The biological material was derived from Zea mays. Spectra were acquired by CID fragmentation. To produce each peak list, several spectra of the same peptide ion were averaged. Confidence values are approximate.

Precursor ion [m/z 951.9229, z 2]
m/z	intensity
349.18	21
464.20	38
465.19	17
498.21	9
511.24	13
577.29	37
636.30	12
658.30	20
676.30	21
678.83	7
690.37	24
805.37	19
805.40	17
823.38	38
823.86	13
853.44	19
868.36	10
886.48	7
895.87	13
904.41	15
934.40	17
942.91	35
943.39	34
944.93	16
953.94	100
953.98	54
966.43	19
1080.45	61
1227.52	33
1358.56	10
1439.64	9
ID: LGSTSTEFDC[Carbamidomethyl]DLLDSSR, 0.90
Share of listed intensity explained: 56%
Cleavages seen: 7 of 16
What each peak is: y3 349.18, y4 464.20, y5 577.29, y6 690.37, y7 805.40, y9 1080.45, y10 1227.52, b7 676.30, b8 823.38, b13 1439.64, b7-H2O 658.30, b8-H2O 805.37, p-H2O²⁺ 942.91, p-NH3²⁺ 943.39, internal STEF 465.19